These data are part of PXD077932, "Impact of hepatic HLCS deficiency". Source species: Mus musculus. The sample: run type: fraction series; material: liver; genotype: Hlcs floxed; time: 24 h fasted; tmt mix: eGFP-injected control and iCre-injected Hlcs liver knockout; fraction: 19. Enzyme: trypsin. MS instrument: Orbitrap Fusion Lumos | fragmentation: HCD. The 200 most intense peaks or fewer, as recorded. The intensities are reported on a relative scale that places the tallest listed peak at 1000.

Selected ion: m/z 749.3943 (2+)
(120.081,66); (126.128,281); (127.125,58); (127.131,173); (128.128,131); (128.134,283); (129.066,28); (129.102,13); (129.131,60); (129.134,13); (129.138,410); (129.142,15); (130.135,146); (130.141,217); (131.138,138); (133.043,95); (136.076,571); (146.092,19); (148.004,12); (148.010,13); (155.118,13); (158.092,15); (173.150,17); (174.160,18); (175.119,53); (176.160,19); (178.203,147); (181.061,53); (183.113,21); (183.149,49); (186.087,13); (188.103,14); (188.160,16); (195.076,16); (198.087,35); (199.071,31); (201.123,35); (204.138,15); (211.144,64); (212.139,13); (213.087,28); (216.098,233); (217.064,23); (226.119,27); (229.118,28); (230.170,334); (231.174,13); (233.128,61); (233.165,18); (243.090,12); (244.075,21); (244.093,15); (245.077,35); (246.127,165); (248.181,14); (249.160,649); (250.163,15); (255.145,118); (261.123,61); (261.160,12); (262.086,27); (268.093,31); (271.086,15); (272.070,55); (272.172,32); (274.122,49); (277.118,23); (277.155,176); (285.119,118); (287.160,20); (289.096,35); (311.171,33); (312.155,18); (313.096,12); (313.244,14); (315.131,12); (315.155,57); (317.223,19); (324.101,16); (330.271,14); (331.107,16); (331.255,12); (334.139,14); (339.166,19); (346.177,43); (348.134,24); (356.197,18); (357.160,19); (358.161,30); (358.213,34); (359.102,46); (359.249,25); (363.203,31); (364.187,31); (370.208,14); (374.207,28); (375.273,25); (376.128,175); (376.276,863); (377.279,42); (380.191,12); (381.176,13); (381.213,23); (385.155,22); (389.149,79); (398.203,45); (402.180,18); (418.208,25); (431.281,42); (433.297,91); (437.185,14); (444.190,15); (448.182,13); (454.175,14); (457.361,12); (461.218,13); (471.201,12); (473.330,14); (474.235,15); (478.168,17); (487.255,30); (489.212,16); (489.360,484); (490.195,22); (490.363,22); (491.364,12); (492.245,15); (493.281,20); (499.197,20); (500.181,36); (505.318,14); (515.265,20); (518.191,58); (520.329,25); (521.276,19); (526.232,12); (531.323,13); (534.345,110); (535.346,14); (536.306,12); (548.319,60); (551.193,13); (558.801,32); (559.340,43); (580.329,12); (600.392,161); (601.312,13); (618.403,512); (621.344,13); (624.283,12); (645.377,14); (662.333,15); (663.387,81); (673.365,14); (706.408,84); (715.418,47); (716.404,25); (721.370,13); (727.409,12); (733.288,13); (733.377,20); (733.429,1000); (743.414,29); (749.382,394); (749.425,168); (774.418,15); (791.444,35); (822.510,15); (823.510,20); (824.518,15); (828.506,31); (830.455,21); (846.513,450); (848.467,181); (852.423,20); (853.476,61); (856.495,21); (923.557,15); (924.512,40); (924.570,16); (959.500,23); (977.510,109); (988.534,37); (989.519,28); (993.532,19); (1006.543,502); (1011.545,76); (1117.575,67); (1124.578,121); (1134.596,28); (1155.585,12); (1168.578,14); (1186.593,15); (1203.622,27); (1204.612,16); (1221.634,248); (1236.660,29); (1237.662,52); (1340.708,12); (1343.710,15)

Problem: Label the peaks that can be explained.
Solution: y1 +K(tmt) = 376.276; y2 +I = 489.360; y3 +E = 618.403; y4 +D = 733.429; y5 +I = 846.513; y6 +C(cam) = 1006.543; y7 +Q = 1134.596; y8 +S = 1221.634; b2 +YI = 277.155; b3 +S = 364.187; b4 +Q = 492.245; y1-NH3 = 359.249; y3-H2O = 600.392; y4-H2O = 715.418; y4-NH3 = 716.404; y5-H2O = 828.506; y6-H2O = 988.534; y6-NH3 = 989.519; y7-NH3 = 1117.575; y7-H2O++ = 558.801; y8-H2O = 1203.622; b3-H2O = 346.177; b4-H2O = 474.235; a2 = 249.160; int IS-H2O = 183.113; int SQ-CO = 188.103; int SQ-H2O = 198.087; int IS = 201.123; int SQ = 216.098; int ID = 229.118; int DE = 245.077; int C(cam)I-CO = 246.127; int C(cam)I = 274.122; int QC(cam) = 289.096; int IDE = 358.161; int SQC(cam) = 376.128; int C(cam)ID = 389.149; int QC(cam)I = 402.180; int ISQC(cam) = 489.212; int C(cam)IDE = 518.191; Imm-C(cam) = 133.043; Imm-Y = 136.076; whole tag = 230.170; reporter = 126.128; reporter = 127.125; reporter = 127.131; reporter = 128.128; reporter = 128.134; reporter = 129.131; reporter = 129.134; reporter = 129.138; reporter = 129.142; reporter = 130.135; reporter = 130.141; reporter = 131.138; whole tag M+1 = 231.174; a2 M+1 = 250.163; y1 M+1 = 377.279; y2 M+1 = 490.363; y2 M+2 = 491.364

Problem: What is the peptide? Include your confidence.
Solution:
1) YISQC(cam)IDEIK(tmt)	very strong, 99%

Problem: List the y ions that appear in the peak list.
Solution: y1, y2, y3, y4, y5, y6, y7 and y8.

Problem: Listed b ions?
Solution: b2, b3 and b4.

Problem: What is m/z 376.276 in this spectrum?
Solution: m/z 376.276 is identified as y1, representing the last residue (K), charge 1+.